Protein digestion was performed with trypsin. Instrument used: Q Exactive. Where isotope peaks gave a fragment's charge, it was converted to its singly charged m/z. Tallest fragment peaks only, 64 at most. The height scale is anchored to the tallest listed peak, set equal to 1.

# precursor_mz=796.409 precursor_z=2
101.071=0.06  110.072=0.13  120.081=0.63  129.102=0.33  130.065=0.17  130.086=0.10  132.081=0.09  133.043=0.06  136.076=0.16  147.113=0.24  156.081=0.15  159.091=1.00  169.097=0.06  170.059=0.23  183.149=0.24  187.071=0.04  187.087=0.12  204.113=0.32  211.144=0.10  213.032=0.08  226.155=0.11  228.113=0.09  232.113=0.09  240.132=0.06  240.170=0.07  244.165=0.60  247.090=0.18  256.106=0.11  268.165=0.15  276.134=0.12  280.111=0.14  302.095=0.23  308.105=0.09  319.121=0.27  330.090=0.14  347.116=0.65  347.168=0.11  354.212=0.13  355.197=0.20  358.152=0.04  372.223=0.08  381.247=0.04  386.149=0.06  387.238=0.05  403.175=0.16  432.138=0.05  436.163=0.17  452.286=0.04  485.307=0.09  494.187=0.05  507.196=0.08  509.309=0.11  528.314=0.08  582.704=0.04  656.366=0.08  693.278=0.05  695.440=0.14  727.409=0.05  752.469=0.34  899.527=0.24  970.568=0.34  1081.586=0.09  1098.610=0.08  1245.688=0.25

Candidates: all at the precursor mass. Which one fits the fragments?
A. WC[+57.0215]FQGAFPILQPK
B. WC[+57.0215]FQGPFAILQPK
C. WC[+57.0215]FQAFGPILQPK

WC[+57.0215]FQAFGPILQPK (C).

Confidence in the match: 99%
Explained peaks:
  101.071 imm(Q)
  120.081 imm(F)
  129.102 y1-H2O
  130.086 y1-NH3
  133.043 imm(C(cam))
  147.113 y1
  159.091 imm(W)
  183.149 PI-CO internal
  211.144 PI internal
  226.155 y2-H2O
  244.165 y2
  268.165 GPI internal
  276.134 FQ internal
  280.111 C[+57.0215]F-CO internal
  308.105 C[+57.0215]F internal
  319.121 a2
  347.116 b2
  347.168 FQA internal
  354.212 y3-H2O
  355.197 y3-NH3
  372.223 y3
  381.247 GPIL internal
  436.163 C[+57.0215]FQ internal
  452.286 PILQ internal
  485.307 y4
  494.187 b3
  693.278 b5
  695.440 y6
  752.469 y7
  899.527 y8
  970.568 y9
  1081.586 y10-NH3
  1098.610 y10
  1245.688 y11